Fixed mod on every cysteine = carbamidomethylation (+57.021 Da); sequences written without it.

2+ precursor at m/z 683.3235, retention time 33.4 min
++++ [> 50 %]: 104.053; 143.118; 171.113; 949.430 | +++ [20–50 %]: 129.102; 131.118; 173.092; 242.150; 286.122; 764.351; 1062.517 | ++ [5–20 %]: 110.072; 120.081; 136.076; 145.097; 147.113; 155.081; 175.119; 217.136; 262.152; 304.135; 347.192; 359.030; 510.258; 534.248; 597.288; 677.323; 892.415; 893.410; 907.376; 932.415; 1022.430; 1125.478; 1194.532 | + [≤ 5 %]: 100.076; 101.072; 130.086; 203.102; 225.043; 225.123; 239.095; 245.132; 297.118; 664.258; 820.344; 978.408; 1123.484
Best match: ATMLGQSTNAESR
Confidence: 99%
Chemical formula: C53H92N18O22S
Theoretical neutral mass: 1364.6354 Da
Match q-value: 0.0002
Neutral mass: 1364.632 Da
Marked peaks: 949.43 -> y9; 143.12 -> int. LG-CO; 104.05 -> imm. M; 171.11 -> int. LG; 286.12 -> b3-H2O; 764.35 -> y7; 1062.52 -> y10; 173.09 -> b2; 262.15 -> y2; 217.14 -> int. ML-CO; 175.12 -> y1; 892.42 -> y8; 145.10 -> a2; 677.32 -> y6; 155.08 -> b2-H2O; 597.29 -> y11^2; 304.14 -> b3; 932.42 -> y9-NH3; 101.07 -> imm. Q; 245.13 -> int. ML

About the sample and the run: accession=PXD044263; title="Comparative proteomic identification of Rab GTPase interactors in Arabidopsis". Sample: Arabidopsis thaliana. Conditions of this sample: strain: Col-0; material: roots; treatment: naphthyl acetic acid; dose: 5 µM; time: 3 days after treatment (17 days growth); medium: 0.3x Murashige and Skoog, 1% sucrose, liquid; extract: anti-GFP co-immunoprecipitation of crosslinked microsomes. The protease here was trypsin. Acquisition was done on Q Exactive.